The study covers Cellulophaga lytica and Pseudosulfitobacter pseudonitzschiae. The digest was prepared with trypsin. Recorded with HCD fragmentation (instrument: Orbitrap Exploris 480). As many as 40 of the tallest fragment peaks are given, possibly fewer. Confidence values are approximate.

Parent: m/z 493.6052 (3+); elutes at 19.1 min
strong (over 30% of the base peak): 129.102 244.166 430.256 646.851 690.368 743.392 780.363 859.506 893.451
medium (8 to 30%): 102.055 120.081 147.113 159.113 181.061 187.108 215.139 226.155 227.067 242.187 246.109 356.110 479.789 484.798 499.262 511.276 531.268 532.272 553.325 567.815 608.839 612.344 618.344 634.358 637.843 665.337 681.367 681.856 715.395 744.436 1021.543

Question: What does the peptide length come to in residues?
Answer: Number of residues: 13.

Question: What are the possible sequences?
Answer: VSGTLKLDQAQYR
Assignment confidence: 99%

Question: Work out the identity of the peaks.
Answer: 690.368 -> y12++, 893.451 -> y7, 646.851 -> y11++, 780.363 -> y6, 1021.543 -> y8, 511.276 -> y8++, 159.113 -> a2, 665.337 -> y5, 187.108 -> b2, 681.367 -> y12-H2O++, 246.109 -> internal SGT, 567.815 -> y9++, 637.843 -> y11-H2O++, 681.856 -> y12-NH3++, 618.344 -> y10++

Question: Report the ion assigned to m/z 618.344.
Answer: Identity of m/z 618.344: y10++ - the last 10 residues (TLKLDQAQYR), charge 2+.

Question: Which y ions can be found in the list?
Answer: y5, y6, y7, y8, y9, y10, y11 and y12.

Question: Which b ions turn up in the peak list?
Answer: b2.